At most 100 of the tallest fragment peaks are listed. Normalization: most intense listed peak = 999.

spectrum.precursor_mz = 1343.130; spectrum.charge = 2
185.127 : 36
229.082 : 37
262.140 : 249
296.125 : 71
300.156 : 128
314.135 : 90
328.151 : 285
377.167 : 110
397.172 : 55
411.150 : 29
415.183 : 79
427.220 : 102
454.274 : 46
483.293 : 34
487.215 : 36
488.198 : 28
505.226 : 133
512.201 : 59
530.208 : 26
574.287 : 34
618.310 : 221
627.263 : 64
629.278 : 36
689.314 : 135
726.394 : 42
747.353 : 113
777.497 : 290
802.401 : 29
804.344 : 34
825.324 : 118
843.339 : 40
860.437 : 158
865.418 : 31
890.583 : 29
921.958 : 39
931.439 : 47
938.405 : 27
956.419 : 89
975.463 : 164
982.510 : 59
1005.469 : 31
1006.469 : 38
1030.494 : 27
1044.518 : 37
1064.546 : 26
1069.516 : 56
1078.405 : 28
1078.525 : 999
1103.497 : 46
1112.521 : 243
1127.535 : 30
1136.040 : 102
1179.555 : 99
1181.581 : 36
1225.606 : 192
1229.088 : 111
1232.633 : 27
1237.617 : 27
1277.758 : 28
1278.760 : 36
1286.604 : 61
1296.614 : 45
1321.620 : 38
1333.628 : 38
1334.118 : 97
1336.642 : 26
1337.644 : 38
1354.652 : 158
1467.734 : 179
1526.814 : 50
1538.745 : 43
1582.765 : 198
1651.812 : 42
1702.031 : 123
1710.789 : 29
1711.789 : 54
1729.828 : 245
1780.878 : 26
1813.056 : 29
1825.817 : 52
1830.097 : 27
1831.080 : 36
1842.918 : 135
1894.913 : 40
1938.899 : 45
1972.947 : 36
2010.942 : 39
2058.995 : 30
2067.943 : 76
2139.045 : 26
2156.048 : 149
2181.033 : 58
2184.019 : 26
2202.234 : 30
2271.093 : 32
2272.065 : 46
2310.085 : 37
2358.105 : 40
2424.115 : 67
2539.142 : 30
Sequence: (ac)-ADVSDPSELFDLELHDLELQDDK, confident
Chemical formula: C116H177N27O46; Bond coverage: 21 of 22; From protein: Ribosomal protein S6 kinase (S6k, P91656); Species: Drosophila melanogaster; Measured neutral mass: 2684.245 Da
Labelled peaks: 1078.525 = y18^2, 328.151 = b3, 262.140 = y2, 1729.828 = y14, 1112.521 = y9, 618.310 = y5, 1582.765 = y13, 1225.606 = y10, 1467.734 = y12, 975.463 = y8, 1354.652 = y11, 860.437 = y7, 2156.048 = y18, 689.314 = int PSELFD, 1842.918 = y15, 505.226 = y4, 300.156 = a3, 825.324 = b8-18, 747.353 = y6, 1229.088 = y21^2, 377.167 = y3, 427.220 = int PSEL, 1136.040 = y19^2, 1179.555 = y20^2, 1334.118 = precursor-18^2, 314.135 = int PSE, 956.419 = b9, 415.183 = b4, 2067.943 = b18, 296.125 = int PSE-18, 2424.115 = b21, 627.263 = b6, 1286.604 = y22^2, 512.201 = b5-18, 2181.033 = b19, 1069.516 = y18-18^2, 397.172 = b4-18, 1711.789 = b15 iso1, 1825.817 = b16, 1103.497 = b10, 1938.899 = b17, 843.339 = b8, 2358.105 = y20, 921.958 = y15^2, 1337.644 = y11-18 iso1, 229.082 = b2, 487.215 = y4-18, 574.287 = int PSELF, 865.418 = y14^2, 2539.142 = b22, 2058.995 = y17, 1127.535 = y19-17^2, 1710.789 = b15, 488.198 = y4-17, 938.405 = b9-18, 530.208 = b5, 1336.642 = y11-18

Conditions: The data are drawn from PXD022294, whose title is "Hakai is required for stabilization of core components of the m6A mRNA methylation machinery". The analysed material came from Drosophila melanogaster. Experimental condition: strain: S2R+; material: cells; silac mix: Hakai knockdown (heavy) vs lacZ control knockdown (light), forward. Proteolysis was carried out with trypsin. Instrument = Q Exactive Plus; fragmentation = HCD.